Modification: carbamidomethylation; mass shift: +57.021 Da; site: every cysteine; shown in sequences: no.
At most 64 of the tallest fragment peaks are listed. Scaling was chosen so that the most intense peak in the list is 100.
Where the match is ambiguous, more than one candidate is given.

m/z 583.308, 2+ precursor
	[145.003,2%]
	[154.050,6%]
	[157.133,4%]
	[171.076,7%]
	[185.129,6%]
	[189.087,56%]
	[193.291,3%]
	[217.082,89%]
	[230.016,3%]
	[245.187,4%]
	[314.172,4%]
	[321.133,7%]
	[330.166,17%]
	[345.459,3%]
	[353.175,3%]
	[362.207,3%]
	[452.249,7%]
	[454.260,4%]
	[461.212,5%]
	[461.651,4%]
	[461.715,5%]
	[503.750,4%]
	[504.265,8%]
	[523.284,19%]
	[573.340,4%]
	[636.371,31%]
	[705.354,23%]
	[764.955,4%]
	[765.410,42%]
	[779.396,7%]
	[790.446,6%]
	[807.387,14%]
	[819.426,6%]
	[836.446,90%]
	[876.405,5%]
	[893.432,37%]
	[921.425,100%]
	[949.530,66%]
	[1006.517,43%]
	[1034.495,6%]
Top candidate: no reliable match
Observed mass: 1164.601 Da

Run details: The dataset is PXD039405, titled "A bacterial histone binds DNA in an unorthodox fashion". The sample: organism: Bdellovibrio bacteriovorus; material: cells; extract: whole cell extract; method: Q Exactive, HCD, 120 min gradient. The enzyme used for digestion was trypsin. Precursor fragmentation: HCD.